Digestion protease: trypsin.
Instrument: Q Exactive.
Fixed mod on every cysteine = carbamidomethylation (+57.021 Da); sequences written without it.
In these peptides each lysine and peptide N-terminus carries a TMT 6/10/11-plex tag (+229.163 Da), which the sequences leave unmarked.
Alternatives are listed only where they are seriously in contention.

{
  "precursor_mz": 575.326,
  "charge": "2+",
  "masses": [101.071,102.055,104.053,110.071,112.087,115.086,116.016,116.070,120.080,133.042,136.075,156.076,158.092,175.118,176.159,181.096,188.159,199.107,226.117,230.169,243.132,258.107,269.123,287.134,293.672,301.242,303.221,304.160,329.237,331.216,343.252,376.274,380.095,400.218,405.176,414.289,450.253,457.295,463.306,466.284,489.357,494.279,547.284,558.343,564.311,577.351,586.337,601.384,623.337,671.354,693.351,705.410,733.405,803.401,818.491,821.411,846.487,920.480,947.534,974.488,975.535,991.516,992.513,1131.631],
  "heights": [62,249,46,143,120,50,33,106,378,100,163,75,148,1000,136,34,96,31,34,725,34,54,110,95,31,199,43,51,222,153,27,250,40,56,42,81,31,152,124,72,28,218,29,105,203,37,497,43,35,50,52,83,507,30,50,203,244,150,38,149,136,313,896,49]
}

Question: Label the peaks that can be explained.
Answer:
mz,ion
175.118,y1 +R
304.160,y2 +E
564.311,y4 +FL
693.351,y5 +E
821.411,y6 +Q
329.237,b1 +V
457.295,b2 +Q
586.337,b3 +E
733.405,b4 +F
846.487,b5 +L
975.535,b6 +E
158.092,y1-NH3
287.134,y2-NH3
400.218,y3-NH3
547.284,y4-NH3
803.401,y6-H2O
301.242,a1
558.343,a3
705.410,a4
818.491,a5
947.534,a6
243.132,internal LE
258.107,internal QE
405.176,internal QEF
101.071,imm. Q
102.055,imm. E
112.087,imm. R-NH3
120.080,imm. F
230.169,whole tag

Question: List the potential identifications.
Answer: VQEFLER
Match confidence: 99%

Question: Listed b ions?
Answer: b1, b2, b3, b4, b5 and b6.

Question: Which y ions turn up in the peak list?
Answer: y1, y2, y4, y5 and y6.

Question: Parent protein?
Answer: Ubiquitin carboxyl-terminal hydrolase (NEMVEDRAFT_v1g173572, A7SRN3), residues 661 to 667.